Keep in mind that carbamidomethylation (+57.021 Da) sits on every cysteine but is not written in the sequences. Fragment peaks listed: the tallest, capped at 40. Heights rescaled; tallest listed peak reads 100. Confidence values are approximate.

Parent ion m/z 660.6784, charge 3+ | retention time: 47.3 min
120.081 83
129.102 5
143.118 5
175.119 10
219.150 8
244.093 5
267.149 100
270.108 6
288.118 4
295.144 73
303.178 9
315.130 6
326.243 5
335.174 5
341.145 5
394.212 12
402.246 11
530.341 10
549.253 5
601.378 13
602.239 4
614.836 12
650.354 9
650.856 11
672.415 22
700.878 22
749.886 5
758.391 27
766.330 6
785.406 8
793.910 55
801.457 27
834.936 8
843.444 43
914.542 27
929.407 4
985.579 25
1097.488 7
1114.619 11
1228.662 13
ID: FFVADTANEALEAAKRLN, 0.99
PTMs: none
Elemental formula: C88H138N24O28
Species: Homo sapiens
Precursor neutral mass: 1979.013 Da
Annotation:
267.149: a2
120.081: immonium F
295.144: b2
793.910: y15 2+
843.444: y16 2+
758.391: y14 2+
801.457: y7
914.542: y8
985.579: y9
672.415: y6
700.878: y13 2+
601.378: y5
1228.662: y11
394.212: b3
614.836: y11 2+
650.856: y12 2+ isotope
1114.619: y10
402.246: y3
530.341: y4
650.354: y12 2+
834.936: y16-NH3 2+
315.130: internal ANE
270.108: internal ADT-H2O
244.093: internal NE
288.118: internal ADT

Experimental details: This one is from Homo sapiens. Dissociation method: HCD.